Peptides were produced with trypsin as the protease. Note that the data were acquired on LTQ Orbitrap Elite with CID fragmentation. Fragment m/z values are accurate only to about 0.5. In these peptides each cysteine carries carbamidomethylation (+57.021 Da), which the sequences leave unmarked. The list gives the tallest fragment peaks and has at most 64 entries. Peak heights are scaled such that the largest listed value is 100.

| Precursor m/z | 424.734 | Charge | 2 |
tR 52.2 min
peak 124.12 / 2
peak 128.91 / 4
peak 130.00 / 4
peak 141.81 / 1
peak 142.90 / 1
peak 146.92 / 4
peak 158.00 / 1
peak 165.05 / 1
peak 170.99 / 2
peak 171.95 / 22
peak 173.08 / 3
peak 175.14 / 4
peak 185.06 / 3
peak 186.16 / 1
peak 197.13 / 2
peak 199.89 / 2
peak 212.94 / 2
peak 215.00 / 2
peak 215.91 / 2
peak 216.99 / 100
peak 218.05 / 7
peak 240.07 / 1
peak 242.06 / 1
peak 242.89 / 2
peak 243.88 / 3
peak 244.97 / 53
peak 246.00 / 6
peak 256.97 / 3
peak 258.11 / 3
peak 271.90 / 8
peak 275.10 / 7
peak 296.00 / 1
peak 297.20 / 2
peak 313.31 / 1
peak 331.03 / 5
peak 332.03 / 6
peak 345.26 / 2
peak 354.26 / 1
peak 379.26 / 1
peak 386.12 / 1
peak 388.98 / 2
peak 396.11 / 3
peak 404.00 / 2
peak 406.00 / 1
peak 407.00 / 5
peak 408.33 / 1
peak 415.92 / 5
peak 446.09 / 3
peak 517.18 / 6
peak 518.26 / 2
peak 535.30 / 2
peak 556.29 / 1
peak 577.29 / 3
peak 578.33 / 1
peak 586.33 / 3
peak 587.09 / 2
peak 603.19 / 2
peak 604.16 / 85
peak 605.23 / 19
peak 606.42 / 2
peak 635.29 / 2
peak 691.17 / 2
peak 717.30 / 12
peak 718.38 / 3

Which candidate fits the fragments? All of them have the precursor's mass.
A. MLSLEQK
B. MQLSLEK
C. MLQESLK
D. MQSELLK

Chosen: A (MLSLEQK). Matching b and y ions: 8 for A, 3 for B, 4 for C and 2 for D.

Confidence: firm, 99%
Interpreted peaks: 130.00 y1-NH3; 146.92 y1; 216.99 a2; 244.97 b2; 256.97 y2-H2O; 258.11 y2-NH3; 275.10 y2; 332.03 b3; 517.18 y4; 518.26 y4 M+1; 604.16 y5; 605.23 y5 M+1; 717.30 y6; 718.38 y6 M+1